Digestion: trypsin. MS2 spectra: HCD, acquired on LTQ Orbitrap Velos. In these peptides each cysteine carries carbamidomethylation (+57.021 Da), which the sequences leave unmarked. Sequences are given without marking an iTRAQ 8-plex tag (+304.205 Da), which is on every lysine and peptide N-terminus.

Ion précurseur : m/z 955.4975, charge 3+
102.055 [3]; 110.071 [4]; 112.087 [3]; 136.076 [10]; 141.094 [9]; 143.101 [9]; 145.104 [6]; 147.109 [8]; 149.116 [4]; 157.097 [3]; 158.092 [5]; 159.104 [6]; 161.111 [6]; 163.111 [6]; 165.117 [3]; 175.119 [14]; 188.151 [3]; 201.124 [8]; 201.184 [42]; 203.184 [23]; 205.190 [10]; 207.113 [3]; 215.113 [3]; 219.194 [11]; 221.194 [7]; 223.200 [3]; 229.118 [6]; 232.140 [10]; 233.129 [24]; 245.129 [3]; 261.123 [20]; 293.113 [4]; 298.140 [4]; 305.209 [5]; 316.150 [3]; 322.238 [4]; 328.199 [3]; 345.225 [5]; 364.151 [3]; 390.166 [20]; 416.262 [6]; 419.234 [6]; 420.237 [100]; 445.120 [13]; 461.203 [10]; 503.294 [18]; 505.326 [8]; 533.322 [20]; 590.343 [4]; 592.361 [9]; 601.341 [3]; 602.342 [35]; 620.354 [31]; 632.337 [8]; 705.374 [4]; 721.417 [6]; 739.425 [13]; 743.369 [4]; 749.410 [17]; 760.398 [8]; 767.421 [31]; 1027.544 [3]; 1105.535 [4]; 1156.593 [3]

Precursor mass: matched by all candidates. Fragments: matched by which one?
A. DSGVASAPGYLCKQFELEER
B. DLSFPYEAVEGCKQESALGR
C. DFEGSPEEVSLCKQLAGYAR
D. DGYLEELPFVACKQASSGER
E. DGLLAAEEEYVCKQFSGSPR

DLSFPYEAVEGCKQESALGR (B).

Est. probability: 99%
Marked peaks: 420.237: b1, 602.342: b3-18, 767.421: b4, 620.354: b3, 233.129: int(PY-28), 533.322: b2, 390.166: int(PYE), 261.123: int(PY), 503.294: y5, 749.410: b4-18, 175.119: y1, 739.425: a4, 461.203: int(PYEA), 232.140: y2, 136.076: immonium Y, 592.361: a3, 632.337: y6, 760.398: y7, 201.124: int(LS), 505.326: a2, 229.118: int(VE), 416.262: y4, 345.225: y3, 305.209: tag ion, 158.092: y1-17, 743.369: y7-17, 293.113: int(YE), 705.374: y10^2, 112.087: immonium R-17, 215.113: y2-17, 102.055: immonium E, 364.151: int(YEA), 328.199: y3-17, 1027.544: b6, 245.129: int(FP), 1156.593: b7